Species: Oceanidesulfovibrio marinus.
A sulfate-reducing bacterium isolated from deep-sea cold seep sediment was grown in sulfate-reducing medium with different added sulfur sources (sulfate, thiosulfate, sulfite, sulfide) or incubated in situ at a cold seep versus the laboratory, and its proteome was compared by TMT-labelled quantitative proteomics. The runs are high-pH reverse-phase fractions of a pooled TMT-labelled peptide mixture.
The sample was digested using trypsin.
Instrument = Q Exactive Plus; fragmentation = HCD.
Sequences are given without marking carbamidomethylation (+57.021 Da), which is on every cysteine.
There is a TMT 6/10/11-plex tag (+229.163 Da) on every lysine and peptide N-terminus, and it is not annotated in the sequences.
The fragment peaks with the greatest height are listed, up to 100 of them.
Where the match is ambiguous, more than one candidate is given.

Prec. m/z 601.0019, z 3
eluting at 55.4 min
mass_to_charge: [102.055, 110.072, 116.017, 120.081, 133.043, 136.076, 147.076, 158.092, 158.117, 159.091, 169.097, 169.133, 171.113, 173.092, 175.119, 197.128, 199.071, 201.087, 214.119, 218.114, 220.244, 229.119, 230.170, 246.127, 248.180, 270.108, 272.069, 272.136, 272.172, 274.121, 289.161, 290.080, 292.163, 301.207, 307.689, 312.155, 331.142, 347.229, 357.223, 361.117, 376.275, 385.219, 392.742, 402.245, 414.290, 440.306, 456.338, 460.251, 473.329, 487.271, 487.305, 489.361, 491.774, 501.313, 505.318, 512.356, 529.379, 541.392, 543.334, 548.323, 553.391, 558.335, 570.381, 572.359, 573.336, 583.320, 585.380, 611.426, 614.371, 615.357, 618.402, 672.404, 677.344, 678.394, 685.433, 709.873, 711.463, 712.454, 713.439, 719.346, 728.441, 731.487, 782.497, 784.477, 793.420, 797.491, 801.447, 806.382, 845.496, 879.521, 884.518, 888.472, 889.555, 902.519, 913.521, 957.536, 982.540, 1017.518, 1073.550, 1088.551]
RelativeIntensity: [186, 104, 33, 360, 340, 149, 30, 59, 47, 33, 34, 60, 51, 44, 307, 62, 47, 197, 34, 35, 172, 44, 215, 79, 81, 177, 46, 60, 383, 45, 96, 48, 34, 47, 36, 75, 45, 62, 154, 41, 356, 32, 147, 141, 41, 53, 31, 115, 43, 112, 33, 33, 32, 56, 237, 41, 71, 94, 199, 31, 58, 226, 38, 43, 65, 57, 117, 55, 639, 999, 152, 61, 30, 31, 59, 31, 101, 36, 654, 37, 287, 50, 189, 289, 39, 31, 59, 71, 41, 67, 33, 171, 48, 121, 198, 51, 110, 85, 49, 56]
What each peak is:
175.119: y1
289.161: y2
402.245: y3
501.313: y4
558.335: y5
615.357: y6
728.441: y7
888.472: y8
1017.518: y9
1088.551: y10
301.207: b1
414.290: b2
543.334: b3
614.371: b4
713.439: b5
784.477: b6
913.521: b7
1073.550: b8
158.092: y1-NH3
272.136: y2-NH3
385.219: y3-NH3
171.113: internal-AV
173.092: internal-EA-CO
201.087: internal-EA
214.119: internal-GGV
246.127: internal-CL-CO
272.069: internal-EC-H2O
274.121: internal-CL
290.080: internal-EC
331.142: internal-CLG
361.117: internal-AEC
102.055: imm E
133.043: imm C(cam)
230.170: whole tag
Potential peptides: {"ALEAVAECLGGVLNR": 0.99}
Precursor error: +4.0 ppm